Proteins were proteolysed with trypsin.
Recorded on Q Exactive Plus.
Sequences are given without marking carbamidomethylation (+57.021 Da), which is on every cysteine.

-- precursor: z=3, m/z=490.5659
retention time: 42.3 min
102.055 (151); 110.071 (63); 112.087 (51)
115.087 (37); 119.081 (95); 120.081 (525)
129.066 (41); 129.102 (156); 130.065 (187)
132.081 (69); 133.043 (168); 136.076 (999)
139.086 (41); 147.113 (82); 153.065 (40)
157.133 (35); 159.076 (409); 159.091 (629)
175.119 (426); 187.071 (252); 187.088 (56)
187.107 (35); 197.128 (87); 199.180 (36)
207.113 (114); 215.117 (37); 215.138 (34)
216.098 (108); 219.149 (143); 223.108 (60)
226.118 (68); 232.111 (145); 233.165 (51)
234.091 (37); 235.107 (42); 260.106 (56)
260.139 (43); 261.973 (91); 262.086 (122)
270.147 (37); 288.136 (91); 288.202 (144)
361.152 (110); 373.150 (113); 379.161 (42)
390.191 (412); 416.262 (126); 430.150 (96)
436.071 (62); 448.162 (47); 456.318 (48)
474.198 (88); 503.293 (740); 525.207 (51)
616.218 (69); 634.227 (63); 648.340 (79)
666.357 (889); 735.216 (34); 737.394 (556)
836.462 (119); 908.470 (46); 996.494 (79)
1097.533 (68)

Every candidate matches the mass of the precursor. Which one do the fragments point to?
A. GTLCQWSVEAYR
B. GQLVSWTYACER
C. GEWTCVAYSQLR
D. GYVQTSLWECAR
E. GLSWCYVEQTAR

Chosen: C (GEWTCVAYSQLR). Tally of matched b and y ions: 2 for A, 1 for B, 13 for C, 2 for D and 1 for E.

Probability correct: 99%
Fragment ions:
102.055 immonium E
112.087 immonium R-NH3
133.043 immonium C(cam)
136.076 immonium Y
159.076 a2
159.091 immonium W
175.119 y1
187.071 b2
207.113 AY-CO internal
216.098 SQ internal
232.111 CV-CO internal
234.091 TC-CO internal
235.107 AY internal
260.106 CV internal
260.139 WT-CO internal
262.086 TC internal
288.136 WT internal
288.202 y2
361.152 TCV internal
373.150 b3
379.161 YSQ internal
416.262 y3
448.162 WTC internal
474.198 b4
503.293 y4
616.218 b5-H2O
634.227 b5
648.340 y5-H2O
666.357 y5
737.394 y6
836.462 y7
996.494 y8
1097.533 y9